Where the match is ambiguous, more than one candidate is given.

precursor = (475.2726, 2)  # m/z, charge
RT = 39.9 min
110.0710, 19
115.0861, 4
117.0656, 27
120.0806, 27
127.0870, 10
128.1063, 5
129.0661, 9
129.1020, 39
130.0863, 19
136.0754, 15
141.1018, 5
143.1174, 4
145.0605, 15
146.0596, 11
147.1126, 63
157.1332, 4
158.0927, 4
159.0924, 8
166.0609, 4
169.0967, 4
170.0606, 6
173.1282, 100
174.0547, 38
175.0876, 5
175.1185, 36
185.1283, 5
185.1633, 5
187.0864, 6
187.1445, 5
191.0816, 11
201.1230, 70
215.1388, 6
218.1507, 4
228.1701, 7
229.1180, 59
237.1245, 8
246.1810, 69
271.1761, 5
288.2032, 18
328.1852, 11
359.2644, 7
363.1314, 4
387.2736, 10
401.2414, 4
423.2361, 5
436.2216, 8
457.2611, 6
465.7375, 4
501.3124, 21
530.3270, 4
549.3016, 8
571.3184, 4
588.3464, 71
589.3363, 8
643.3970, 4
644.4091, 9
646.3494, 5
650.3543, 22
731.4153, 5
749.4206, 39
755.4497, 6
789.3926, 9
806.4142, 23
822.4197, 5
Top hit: SIVTLSMAK
Confidence: confident
Lower-ranked matches: n/a
Precursor error: -0.8 ppm; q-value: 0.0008; Precursor neutral mass: 948.531 Da; Order not fixed by the main ion series: S1-I2, S6-M7
Fragment annotation: 147.11 [y1 +K]; 218.15 [y2 +A]; 436.22 [y4 +SM]; 549.30 [y5 +L]; 650.35 [y6 +T]; 749.42 [y7 +V]; 201.12 [b2 +SI]; 401.24 [b4 +VT]; 129.10 [y1-H2O]; 130.09 [y1-NH3]; 731.42 [y7-H2O]; 173.13 [a2]

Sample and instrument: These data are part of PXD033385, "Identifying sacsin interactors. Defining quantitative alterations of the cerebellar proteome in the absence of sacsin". Species listed for the study: Homo sapiens and Mus musculus. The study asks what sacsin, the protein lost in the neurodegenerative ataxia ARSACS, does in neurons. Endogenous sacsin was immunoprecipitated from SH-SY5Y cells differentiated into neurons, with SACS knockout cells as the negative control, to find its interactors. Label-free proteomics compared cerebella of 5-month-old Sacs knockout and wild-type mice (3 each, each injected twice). Sample details: strain: C57BL/6; material: cerebellum; genotype: wild type; extract: whole tissue lysate (8 M urea); method: Orbitrap Exploris 480. Proteins were cut into peptides with trypsin. The spectra were recorded with HCD fragmentation.